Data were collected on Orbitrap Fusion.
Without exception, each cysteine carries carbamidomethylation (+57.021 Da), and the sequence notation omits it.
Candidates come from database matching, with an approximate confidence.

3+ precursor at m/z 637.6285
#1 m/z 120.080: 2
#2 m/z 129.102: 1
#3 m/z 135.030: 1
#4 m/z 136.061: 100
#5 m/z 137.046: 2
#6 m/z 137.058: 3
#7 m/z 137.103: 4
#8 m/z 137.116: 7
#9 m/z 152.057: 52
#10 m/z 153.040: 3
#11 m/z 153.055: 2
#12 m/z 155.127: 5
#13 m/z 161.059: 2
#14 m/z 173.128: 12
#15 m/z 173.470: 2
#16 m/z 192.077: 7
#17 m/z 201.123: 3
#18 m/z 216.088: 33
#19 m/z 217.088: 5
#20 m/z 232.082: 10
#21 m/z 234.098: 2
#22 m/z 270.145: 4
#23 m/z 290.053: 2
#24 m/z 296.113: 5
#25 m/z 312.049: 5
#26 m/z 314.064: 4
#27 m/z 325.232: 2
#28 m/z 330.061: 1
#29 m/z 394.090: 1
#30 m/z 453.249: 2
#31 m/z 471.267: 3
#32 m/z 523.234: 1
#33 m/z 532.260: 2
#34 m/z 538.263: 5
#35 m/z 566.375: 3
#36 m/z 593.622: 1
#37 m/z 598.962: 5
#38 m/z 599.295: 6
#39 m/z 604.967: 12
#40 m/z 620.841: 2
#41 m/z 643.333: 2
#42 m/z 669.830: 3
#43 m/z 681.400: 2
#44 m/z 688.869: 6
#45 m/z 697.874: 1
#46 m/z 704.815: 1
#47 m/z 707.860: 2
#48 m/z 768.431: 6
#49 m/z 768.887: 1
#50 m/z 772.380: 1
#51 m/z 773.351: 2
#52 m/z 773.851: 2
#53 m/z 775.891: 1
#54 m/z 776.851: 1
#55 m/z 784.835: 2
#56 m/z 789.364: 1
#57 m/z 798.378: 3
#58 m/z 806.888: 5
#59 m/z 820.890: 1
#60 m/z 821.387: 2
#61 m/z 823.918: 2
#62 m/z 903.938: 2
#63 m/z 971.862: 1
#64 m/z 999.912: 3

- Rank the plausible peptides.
  SLS(ph)EEK(+8)EDHSDGLAGLK(+8)
Assignment confidence: fairly high, 95%

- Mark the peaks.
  {"y1": 155.13, "y3": 325.23, "y6": 566.38, "y7": 681.40, "y8": 768.43, "y9^2+": 453.25, "y12^2+": 643.33, "y13^2+": 707.86, "y14^2+": 772.38, "b2": 201.12, "y1-H2O": 137.12, "y15-H3PO4^2+": 806.89, "b3-H3PO4": 270.15, "b9-H3PO4^2+": 523.23, "b15-H3PO4^2+": 773.35, "a2": 173.13, "precursor-H3PO4^3+": 604.97, "b15-H3PO4^2+ M+1": 773.85}

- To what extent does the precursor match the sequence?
  The theoretical m/z is 637.6286, which gives an error of -0.2 ppm.

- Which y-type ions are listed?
  y1, y3, y6, y7, y8, y9, y12, y13 and y14.